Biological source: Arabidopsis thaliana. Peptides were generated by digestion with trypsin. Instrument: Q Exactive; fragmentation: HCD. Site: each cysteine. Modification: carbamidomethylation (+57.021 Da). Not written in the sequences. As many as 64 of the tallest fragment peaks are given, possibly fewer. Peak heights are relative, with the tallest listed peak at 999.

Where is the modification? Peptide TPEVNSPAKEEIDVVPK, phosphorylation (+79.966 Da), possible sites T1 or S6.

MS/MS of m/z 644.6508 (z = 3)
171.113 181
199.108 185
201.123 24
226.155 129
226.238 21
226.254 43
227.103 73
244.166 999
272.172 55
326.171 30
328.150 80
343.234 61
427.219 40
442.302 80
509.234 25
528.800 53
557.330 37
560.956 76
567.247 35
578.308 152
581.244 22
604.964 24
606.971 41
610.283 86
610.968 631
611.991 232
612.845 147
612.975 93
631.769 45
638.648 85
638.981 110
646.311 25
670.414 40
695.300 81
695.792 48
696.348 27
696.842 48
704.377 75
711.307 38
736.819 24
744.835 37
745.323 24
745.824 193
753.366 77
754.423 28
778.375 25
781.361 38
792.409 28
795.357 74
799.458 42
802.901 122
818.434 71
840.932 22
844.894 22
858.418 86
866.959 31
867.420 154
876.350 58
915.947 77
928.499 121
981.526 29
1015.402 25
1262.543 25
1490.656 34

Assigned site S6: TPEVNS(+79.97)PAKEEIDVVPK. b_2 at 199.108, y_14²⁺ at 802.901 and y_15²⁺ at 867.420: consistent with S6, not with T1.

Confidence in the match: 99%
What each peak is:
- y_2, 244.17
- y_3, 343.23
- y_4, 442.30
- y_5, 557.33
- y_6, 670.41
- y_7, 799.46
- y_8, 928.50
- y_9²⁺, 528.80
- y_11²⁺, 612.85
- y_12²⁺, 696.35
- y_13²⁺, 753.37
- y_14²⁺, 802.90
- y_15²⁺, 867.42
- y_16²⁺, 915.95
- y_16³⁺, 610.97
- b_2, 199.11
- b_3, 328.15
- b_4, 427.22
- b_8, 876.35
- b_10²⁺, 567.25
- b_11²⁺, 631.77
- b_13²⁺, 745.82
- b_14²⁺, 795.36
- b_15²⁺, 844.89
- y_2-H2O, 226.16
- y_13-H3PO4²⁺, 704.38
- y_15-H3PO4²⁺, 818.43
- y_15-H2O²⁺, 858.42
- y_16-H3PO4²⁺, 866.96
- b_6-H3PO4, 610.28
- b_8-H3PO4, 778.38
- b_13-H3PO4²⁺, 696.84
- b_13-H2O²⁺, 736.82
- a_2, 171.11
- precursor-H3PO4³⁺, 611.99
- precursor-H2O³⁺, 638.65
- precursor-NH3³⁺, 638.98
- int PE, 227.10
- int PEV, 326.17